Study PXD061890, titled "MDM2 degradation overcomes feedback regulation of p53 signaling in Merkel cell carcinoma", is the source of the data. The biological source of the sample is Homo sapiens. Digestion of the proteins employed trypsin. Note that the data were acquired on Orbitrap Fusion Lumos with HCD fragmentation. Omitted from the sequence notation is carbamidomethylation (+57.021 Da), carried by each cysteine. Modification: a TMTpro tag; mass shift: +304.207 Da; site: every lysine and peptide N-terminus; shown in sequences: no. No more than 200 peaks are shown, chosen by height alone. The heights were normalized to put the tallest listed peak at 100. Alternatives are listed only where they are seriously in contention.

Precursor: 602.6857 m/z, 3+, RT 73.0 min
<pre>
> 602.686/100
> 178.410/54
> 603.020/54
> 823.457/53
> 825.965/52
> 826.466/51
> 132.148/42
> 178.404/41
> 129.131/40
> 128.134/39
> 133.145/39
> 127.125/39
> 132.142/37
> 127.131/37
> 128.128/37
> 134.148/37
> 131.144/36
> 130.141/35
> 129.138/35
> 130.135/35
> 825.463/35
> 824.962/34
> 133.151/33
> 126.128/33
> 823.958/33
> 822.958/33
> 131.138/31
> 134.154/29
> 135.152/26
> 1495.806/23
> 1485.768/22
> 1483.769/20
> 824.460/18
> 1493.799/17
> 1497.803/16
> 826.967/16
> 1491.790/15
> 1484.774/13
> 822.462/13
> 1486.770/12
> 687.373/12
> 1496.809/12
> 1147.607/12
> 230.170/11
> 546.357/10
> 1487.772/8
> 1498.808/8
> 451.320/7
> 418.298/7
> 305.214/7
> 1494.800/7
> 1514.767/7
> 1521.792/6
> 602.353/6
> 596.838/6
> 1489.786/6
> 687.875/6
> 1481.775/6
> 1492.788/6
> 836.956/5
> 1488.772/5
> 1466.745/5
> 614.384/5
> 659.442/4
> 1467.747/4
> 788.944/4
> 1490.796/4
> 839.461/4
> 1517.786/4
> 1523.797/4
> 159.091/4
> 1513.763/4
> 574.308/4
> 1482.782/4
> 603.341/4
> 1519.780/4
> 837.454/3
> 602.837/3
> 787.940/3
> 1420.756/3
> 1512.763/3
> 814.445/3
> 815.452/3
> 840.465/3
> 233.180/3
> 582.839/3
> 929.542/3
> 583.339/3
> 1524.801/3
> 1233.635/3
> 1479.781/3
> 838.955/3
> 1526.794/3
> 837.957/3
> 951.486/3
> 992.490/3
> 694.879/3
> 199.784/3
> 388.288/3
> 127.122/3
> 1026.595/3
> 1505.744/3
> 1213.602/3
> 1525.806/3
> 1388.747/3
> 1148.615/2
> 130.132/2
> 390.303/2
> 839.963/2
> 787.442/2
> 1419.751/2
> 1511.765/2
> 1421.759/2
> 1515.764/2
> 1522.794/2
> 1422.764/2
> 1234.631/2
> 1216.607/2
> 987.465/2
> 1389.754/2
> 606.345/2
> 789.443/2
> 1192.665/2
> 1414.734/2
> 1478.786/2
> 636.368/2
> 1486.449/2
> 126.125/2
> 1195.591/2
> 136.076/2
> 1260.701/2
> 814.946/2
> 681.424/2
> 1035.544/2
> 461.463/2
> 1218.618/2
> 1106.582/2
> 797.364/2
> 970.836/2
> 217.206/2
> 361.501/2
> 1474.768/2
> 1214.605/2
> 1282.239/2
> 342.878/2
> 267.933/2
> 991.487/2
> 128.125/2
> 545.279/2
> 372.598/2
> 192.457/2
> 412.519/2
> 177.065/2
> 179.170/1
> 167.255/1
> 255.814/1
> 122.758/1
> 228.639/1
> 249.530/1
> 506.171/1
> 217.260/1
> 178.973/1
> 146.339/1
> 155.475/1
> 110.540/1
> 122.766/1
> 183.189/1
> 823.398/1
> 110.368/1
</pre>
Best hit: LQLPVWEYK + a sodium ion in place of a proton (+21.982 Da) (site open)
P(correct): 0.40
Alternatives: nothing close
Measured neutral mass: 1805.035 Da
What each peak is:
126.125: tag reporter
126.128: tag reporter
127.122: tag reporter
127.125: tag reporter
127.131: tag reporter
128.125: tag reporter
128.128: tag reporter
128.134: tag reporter
129.131: tag reporter
129.138: tag reporter
130.132: tag reporter
130.135: tag reporter
130.141: tag reporter
131.138: tag reporter
131.144: tag reporter
132.142: tag reporter
132.148: tag reporter
133.145: tag reporter
133.151: tag reporter
134.148: tag reporter
134.154: tag reporter
135.152: tag reporter
136.076: immonium Y
159.091: immonium W
305.214: tag ion
390.303: a1
418.298: b1
451.320: y1
546.357: b2
574.308: y6 2+
602.686: parent 3+
603.020: parent 3+ 13C
614.384: y2
659.442: b3
694.879: y8 2+
951.486: y4
1147.607: y6
1148.615: y6 13C
1192.665: b7
1260.701: y7
1388.747: y8
1389.754: y8 13C